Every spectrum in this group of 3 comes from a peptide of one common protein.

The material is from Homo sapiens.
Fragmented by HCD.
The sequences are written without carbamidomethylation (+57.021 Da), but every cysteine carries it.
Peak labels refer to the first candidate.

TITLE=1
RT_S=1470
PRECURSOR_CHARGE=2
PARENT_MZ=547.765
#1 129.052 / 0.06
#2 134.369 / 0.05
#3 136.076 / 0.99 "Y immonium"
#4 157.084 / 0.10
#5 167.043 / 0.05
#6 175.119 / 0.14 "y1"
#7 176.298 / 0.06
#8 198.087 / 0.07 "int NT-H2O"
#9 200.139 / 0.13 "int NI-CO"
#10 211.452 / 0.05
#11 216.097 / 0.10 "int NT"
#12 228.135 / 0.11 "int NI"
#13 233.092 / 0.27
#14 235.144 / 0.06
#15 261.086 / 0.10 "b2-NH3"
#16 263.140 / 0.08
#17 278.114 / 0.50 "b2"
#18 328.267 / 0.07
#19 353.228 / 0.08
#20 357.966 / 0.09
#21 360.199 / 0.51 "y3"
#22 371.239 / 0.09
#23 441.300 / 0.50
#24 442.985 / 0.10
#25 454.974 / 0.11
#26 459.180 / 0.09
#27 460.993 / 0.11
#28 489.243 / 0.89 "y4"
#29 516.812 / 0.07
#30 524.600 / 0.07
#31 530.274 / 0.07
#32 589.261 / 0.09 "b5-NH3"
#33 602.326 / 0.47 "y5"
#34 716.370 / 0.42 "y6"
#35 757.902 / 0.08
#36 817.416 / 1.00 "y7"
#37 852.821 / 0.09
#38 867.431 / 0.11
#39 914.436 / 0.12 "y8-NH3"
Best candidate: YNTNIEANR, 99%

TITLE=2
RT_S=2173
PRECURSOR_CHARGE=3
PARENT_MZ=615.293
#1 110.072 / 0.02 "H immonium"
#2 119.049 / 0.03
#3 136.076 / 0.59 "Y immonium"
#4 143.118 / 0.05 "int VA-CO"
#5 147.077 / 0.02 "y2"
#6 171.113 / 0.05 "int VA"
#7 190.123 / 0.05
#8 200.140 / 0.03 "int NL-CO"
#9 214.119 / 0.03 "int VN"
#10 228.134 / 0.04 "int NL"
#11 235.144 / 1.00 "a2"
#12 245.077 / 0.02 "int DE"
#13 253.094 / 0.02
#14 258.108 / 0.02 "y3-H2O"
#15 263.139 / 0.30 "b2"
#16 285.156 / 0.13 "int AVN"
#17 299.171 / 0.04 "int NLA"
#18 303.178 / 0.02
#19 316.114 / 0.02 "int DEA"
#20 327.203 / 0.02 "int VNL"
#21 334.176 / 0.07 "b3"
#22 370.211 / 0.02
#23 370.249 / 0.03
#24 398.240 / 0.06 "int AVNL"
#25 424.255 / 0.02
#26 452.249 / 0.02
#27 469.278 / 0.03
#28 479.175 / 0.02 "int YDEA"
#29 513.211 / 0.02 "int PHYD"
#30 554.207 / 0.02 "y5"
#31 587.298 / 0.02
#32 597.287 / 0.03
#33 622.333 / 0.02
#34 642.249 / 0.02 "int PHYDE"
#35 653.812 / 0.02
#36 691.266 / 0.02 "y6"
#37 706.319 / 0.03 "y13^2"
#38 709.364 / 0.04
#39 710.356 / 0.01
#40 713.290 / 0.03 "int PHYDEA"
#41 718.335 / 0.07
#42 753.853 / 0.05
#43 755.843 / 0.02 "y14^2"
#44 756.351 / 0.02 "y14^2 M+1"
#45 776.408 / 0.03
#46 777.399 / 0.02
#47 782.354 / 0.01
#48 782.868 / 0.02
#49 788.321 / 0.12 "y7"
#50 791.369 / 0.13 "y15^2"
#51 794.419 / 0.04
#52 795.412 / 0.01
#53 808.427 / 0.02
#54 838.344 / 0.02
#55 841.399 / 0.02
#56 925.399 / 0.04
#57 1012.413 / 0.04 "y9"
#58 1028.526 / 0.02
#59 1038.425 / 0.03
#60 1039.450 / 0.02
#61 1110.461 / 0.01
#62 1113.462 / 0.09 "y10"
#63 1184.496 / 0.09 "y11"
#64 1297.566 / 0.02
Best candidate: YVAVNLATSHPHYDEAG, 99%

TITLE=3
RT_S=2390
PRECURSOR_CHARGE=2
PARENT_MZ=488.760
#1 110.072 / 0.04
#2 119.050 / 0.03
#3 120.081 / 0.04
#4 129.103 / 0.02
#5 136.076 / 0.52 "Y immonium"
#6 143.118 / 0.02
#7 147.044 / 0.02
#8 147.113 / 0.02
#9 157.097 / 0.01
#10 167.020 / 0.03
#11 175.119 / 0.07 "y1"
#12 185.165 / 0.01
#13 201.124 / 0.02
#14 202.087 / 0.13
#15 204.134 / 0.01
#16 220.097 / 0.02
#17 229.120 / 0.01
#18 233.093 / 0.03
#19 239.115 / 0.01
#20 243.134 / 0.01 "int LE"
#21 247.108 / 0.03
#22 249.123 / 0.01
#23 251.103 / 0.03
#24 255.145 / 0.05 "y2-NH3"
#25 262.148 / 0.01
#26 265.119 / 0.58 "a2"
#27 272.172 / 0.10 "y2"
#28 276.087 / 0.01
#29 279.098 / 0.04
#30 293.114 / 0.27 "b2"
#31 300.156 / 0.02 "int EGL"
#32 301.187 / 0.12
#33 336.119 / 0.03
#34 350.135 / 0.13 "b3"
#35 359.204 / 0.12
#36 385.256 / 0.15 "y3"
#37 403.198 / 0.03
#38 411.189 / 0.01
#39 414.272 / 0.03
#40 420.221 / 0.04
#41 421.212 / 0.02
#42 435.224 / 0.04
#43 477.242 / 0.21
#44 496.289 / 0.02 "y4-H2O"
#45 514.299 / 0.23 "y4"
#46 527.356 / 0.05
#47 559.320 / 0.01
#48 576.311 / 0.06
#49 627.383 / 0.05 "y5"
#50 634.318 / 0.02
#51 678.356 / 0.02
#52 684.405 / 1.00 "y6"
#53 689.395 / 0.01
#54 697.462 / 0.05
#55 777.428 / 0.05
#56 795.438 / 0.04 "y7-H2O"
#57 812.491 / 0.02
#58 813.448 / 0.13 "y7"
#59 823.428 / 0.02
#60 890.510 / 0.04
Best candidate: YEGLELPR, 99%

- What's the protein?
  Beta,beta-carotene 15,15'-dioxygenase (BCO1, Q9HAY6).

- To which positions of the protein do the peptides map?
  YNTNIEANR (79-87), YVAVNLATSHPHYDEAG (163-179), YEGLELPR (401-408).

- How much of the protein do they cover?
  Coverage = 34/547 residues = 6%.